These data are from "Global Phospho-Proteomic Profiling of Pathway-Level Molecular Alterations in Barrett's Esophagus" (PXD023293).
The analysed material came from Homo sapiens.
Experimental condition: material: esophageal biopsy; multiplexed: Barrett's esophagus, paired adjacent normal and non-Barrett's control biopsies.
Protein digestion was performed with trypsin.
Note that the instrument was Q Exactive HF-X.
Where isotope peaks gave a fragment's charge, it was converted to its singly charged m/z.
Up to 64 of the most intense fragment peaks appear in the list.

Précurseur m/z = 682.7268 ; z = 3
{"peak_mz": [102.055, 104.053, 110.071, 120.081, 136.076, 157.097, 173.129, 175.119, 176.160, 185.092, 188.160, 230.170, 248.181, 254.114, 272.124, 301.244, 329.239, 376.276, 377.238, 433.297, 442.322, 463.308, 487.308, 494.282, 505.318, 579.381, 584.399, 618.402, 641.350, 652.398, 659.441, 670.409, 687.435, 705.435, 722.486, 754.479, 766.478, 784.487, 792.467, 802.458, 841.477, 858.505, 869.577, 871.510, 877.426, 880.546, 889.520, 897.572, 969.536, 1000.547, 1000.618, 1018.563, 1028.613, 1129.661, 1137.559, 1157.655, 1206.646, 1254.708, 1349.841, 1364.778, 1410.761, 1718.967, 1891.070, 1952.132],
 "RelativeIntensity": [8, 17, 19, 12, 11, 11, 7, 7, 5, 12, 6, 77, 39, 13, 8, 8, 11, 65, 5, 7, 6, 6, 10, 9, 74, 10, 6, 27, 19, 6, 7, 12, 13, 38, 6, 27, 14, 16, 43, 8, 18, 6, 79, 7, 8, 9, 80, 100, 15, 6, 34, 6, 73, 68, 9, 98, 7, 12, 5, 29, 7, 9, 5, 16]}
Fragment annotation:
ion	m/z
y1 +K[TMT6plex]	376.276
y2 +E	505.318
y3 +I	618.402
y4 +S	705.435
y5 +S	792.467
y6 +P	889.520
y7 +E	1018.563
b4	687.435
b5 +P	784.487
b6 +L	897.572
b7 +M	1028.613
b8 +E	1157.655
b9 +P	1254.708
y2-H2O	487.308
y6-H2O	871.510
y7-H2O	1000.547
b4-NH3	670.409
b5-H2O	766.478
b6-NH3	880.546
b11-H2O	1410.761
a4	659.441
a6	869.577
a7	1000.618
a8	1129.661
internal SP-CO	157.097
internal SP	185.092
internal PSS-H2O	254.114
internal PSS	272.124
immonium E	102.055
immonium M	104.053
tag ion	230.170
Candidate: [TMT6plex]-RITSPLMEPSSIEK[TMT6plex]
Confidence: 0.99
Modifications: a TMT 6/10/11-plex tag on the N-terminus and a TMT 6/10/11-plex tag on K14
Elemental formula: C84[13C]8H158N20[15N]2O27S
Theoretical neutral mass: 2045.1597 Da
Precursor mass error: -0.5 ppm
Matched intensity: 74%
Backbone bonds with an ion: 10 of 13
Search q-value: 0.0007
Neutral mass: 2045.159 Da
Stretches of unproven order: R1-S4